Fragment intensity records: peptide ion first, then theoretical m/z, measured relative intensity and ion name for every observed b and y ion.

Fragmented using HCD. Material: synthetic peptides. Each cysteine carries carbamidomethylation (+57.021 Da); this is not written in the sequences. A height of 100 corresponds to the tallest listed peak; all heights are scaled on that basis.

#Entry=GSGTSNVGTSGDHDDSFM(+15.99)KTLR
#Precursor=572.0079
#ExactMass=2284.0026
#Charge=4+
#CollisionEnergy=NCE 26
| m/z (Th) | int | annotation |
| --- | --- | --- |
| 145.061 | 19 | b2 |
| 175.119 | 2 | y1 |
| 202.082 | 17 | b3 |
| 303.130 | 14 | b4 |
| 332.694 | 2 | y5 2+ |
| 389.251 | 4 | y3 |
| 390.162 | 2 | b5 |
| 422.536 | 3 | y10 3+ |
| 449.744 | 14 | y7 2+ |
| 479.886 | 2 | y12 3+ |
| 504.205 | 2 | b6 |
| 507.258 | 2 | y8 2+ |
| 508.896 | 7 | y13 3+ |
| 517.346 | 4 | y4 |
| 542.579 | 8 | y14 3+ |
| 561.586 | 80 | y15 3+ |
| 564.771 | 2 | y9 2+ |
| 594.609 | 27 | y16 3+ |
| 603.273 | 2 | b7 |
| 632.623 | 16 | y17 3+ |
| 633.301 | 14 | y10 2+ |
| 660.295 | 1 | b8 |
| 661.634 | 55 | y18 3+ |
| 664.381 | 2 | y5 |
| 690.814 | 4 | y11 2+ |
| 695.316 | 17 | y19 3+ |
| 714.324 | 31 | y20 3+ |
| 719.325 | 11 | y12 2+ |
| 762.841 | 22 | y13 2+ |
| 813.365 | 18 | y14 2+ |
| 841.876 | 100 | y15 2+ |
| 891.410 | 17 | y16 2+ |
| 948.431 | 6 | y17 2+ |
| 991.947 | 6 | y18 2+ |

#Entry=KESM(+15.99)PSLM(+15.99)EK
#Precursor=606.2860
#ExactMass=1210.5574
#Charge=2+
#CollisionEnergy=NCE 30
| m/z (Th) | int | annotation |
| --- | --- | --- |
| 147.113 | 24 | y1 |
| 258.145 | 29 | b2 |
| 276.155 | 18 | y2 |
| 345.177 | 6 | b3 |
| 423.191 | 18 | y3 |
| 468.712 | 6 | b8 2+ |
| 492.212 | 17 | b4 |
| 536.275 | 7 | y4 |
| 589.265 | 10 | b5 |
| 623.307 | 6 | y5 |
| 676.297 | 4 | b6 |
| 720.360 | 100 | y6 |
| 789.381 | 13 | b7 |
| 867.395 | 7 | y7 |
| 936.417 | 18 | b8 |
| 954.427 | 52 | y8 |
| 1065.459 | 18 | b9 |
| 1083.470 | 44 | y9 |

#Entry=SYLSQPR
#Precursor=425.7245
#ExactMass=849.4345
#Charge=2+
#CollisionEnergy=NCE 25
| m/z (Th) | int | annotation |
| --- | --- | --- |
| 175.119 | 1 | y1 |
| 244.135 | 1 | y4 2+ |
| 251.103 | 32 | b2 |
| 272.172 | 7 | y2 |
| 300.677 | 4 | y5 2+ |
| 364.187 | 4 | b3 |
| 382.208 | 2 | y6 2+ |
| 400.230 | 5 | y3 |
| 451.219 | 1 | b4 |
| 487.262 | 56 | y4 |
| 579.277 | 1 | b5 |
| 600.346 | 100 | y5 |
| 763.410 | 2 | y6 |

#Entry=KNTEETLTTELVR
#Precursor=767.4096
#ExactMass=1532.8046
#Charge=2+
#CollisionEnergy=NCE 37
| m/z (Th) | int | annotation |
| --- | --- | --- |
| 175.119 | 96 | y1 |
| 243.145 | 29 | b2 |
| 274.187 | 6 | y2 |
| 344.193 | 10 | b3 |
| 387.271 | 25 | y3 |
| 473.235 | 6 | b4 |
| 516.314 | 14 | y4 |
| 574.278 | 8 | b10 2+ |
| 617.362 | 22 | y5 |
| 718.409 | 59 | y6 |
| 831.493 | 55 | y7 |
| 932.541 | 97 | y8 |
| 1018.505 | 6 | b9 |
| 1061.584 | 83 | y9 |
| 1147.548 | 6 | b10 |
| 1190.626 | 54 | y10 |
| 1291.674 | 100 | y11 |
| 1405.717 | 66 | y12 |

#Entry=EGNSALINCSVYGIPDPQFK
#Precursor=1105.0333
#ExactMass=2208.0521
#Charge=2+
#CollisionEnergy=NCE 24
| m/z (Th) | int | annotation |
| --- | --- | --- |
| 147.113 | 1 | y1 |
| 294.181 | 5 | y2 |
| 301.114 | 2 | b3 |
| 388.146 | 2 | b4 |
| 422.240 | 1 | y3 |
| 459.183 | 7 | b5 |
| 519.293 | 54 | y4 |
| 572.267 | 12 | b6 |
| 634.320 | 2 | y5 |
| 685.352 | 8 | b7 |
| 731.372 | 100 | y6 |
| 799.394 | 3 | b8 |
| 844.456 | 6 | y7 |
| 901.478 | 19 | y8 |
| 959.425 | 3 | b9 |
| 1046.457 | 1 | b10 |
| 1064.541 | 19 | y9 |
| 1145.526 | 3 | b11 |
| 1163.609 | 4 | y10 |
| 1250.642 | 8 | y11 |
| 1308.589 | 3 | b12 |
| 1365.610 | 3 | b13 |
| 1410.672 | 7 | y12 |
| 1478.694 | 10 | b14 |
| 1524.715 | 24 | y13 |
| 1637.799 | 9 | y14 |
| 1690.774 | 1 | b16 |
| 1750.883 | 4 | y15 |

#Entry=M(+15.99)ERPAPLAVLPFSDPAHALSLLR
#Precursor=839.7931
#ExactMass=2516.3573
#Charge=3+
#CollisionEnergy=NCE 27
| m/z (Th) | int | annotation |
| --- | --- | --- |
| 175.119 | 7 | y1 |
| 405.253 | 14 | y7 2+ |
| 406.210 | 12 | b7 2+ |
| 441.729 | 57 | b8 2+ |
| 488.319 | 6 | y4 |
| 489.298 | 42 | y9 2+ |
| 491.263 | 48 | b9 2+ |
| 547.805 | 15 | b10 2+ |
| 590.328 | 8 | y11 2+ |
| 601.403 | 7 | y5 |
| 672.440 | 10 | y6 |
| 712.388 | 100 | y13 2+ |
| 713.382 | 47 | b13 2+ |
| 768.930 | 16 | y14 2+ |
| 811.413 | 7 | b7 |
| 818.464 | 17 | y15 2+ |
| 880.536 | 4 | y8 |
| 882.450 | 37 | b8 |
| 923.469 | 5 | b17 2+ |
| 977.589 | 34 | y9 |
| 981.519 | 44 | b9 |
| 1092.616 | 8 | y10 |
| 1094.603 | 49 | b10 |
| 1179.648 | 10 | y11 |
| 1326.716 | 10 | y12 |
| 1423.769 | 52 | y13 |
| 1425.756 | 30 | b13 |
| 1540.783 | 8 | b14 |